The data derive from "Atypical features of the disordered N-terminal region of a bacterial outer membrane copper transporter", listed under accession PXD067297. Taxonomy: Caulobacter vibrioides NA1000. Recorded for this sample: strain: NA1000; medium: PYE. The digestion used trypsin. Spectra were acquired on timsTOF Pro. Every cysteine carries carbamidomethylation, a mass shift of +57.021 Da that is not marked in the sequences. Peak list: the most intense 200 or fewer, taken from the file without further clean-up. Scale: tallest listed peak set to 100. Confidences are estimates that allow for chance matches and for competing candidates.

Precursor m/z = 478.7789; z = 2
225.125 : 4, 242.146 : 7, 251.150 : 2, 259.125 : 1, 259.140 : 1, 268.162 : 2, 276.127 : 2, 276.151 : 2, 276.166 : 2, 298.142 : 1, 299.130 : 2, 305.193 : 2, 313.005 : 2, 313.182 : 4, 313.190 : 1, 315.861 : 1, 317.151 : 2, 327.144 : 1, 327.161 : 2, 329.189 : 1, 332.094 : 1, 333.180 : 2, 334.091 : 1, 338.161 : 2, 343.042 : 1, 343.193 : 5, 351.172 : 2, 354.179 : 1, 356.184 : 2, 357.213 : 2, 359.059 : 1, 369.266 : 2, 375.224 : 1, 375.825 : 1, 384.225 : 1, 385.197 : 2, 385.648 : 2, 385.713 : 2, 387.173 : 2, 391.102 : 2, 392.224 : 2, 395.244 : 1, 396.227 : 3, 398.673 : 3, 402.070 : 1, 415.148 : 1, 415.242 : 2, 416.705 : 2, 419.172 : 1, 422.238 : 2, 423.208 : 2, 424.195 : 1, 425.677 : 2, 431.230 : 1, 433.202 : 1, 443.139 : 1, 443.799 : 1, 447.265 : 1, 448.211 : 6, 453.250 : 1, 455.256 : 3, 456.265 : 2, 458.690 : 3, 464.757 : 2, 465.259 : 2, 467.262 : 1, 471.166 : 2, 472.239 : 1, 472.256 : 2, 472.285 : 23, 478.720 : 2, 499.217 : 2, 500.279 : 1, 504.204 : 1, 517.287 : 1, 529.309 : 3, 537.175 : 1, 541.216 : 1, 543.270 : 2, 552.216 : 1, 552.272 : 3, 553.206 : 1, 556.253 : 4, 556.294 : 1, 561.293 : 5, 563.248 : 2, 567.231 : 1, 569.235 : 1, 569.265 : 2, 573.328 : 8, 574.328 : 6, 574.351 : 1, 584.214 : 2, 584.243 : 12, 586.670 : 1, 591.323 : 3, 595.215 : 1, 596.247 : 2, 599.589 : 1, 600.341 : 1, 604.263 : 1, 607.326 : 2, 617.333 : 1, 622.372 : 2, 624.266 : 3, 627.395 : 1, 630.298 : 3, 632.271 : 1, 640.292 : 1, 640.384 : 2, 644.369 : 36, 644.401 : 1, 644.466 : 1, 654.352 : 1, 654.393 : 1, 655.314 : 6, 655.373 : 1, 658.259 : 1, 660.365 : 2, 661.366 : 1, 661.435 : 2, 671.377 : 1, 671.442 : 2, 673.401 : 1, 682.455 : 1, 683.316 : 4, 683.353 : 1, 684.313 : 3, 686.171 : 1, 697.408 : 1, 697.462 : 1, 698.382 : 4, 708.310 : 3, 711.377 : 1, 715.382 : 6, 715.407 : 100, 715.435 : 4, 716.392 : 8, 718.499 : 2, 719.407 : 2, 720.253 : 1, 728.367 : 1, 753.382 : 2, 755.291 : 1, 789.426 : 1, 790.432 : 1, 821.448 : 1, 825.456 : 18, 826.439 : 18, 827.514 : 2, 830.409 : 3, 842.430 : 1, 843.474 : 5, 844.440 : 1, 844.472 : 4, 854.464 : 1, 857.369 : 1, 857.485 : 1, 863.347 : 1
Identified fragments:
  276.166 y2+
  472.285 y4+
  573.328 y5+
  644.369 y6+
  715.407 y7+
  843.474 y8+
  422.238 y8++
  242.146 b2+
  313.190 b3+
  384.225 b4+
  259.140 y2-NH3+
  455.256 y4-NH3+
  697.408 y7-H2O+
  698.382 y7-NH3+
  825.456 y8-H2O+
  826.439 y8-NH3+
  225.125 b2-NH3+
  467.262 b5-H2O+
  574.328 y5+ isotope
  844.472 y8+ isotope
Proposed sequence: LQAATPVTR
Certainty: 99%
Modified residues: none; Mass error: -1.9 ppm; Explained intensity: 48%; Bond coverage: 6 of 8; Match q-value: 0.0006; Protein match: Aspartate racemase (CCNA_02113, A0A0H3C877); Protein positions: 23-31; Neutral mass: 955.543 Da; Order not fixed by the main ion series: P6-V7, T8-R9